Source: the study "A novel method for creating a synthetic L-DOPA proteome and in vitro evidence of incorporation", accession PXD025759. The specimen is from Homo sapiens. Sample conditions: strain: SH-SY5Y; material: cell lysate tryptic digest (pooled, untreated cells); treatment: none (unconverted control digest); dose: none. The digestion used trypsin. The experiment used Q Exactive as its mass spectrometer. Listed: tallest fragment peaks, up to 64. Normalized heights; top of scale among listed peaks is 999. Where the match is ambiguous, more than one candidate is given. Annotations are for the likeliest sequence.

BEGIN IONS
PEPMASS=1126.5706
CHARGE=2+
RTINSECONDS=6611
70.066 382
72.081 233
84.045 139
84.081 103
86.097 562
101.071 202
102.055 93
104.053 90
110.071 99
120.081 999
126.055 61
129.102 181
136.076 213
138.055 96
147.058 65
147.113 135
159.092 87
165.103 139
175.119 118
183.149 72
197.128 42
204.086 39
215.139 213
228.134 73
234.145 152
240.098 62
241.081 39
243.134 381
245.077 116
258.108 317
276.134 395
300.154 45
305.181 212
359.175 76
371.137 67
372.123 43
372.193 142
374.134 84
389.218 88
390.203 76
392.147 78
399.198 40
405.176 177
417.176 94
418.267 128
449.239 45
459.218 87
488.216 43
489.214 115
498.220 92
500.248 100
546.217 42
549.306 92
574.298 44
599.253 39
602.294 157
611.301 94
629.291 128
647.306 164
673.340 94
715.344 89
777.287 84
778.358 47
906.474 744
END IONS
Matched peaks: 147.11 y1 +K | 234.15 y2 +S | 305.18 y3 +A | 418.27 y4 +I | 549.31 y5 +M | 906.47 y8 +PPY | 243.13 b2 +EL | 390.20 b3 +F | 647.31 b5 +QE | 129.10 y1-H2O | 372.19 b3-H2O | 500.25 b4-H2O | 629.29 b5-H2O | 102.06 a1 | 215.14 a2 | 197.13 int VP | 228.13 int NI | 240.10 int QE-H2O | 258.11 int QE | 276.13 int FQ | 359.18 int MNI | 389.22 int LFQ | 405.18 int FQE | 488.22 int EMNI | 489.21 int PPYM | 673.34 int PPYMIA | 70.07 Imm-P | 72.08 Imm-V | 84.05 Imm-E-H2O | 84.08 Imm-K-NH3 | 86.10 Imm-L/I | 101.07 Imm-Q | 104.05 Imm-M | 120.08 Imm-F | 136.08 Imm-Y
Possible identities:
1) ELFQEMNIELVPPYMIASK, high, 99%
Formula: C103H162N22O30S2
Theoretical neutral mass: 2251.1269 Da
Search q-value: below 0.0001
Organism: Homo sapiens
Measured neutral mass: 2251.127 Da
Residues whose order the peaks leave open: E1-L2, Q4-E5, M6-V11, P12-Y14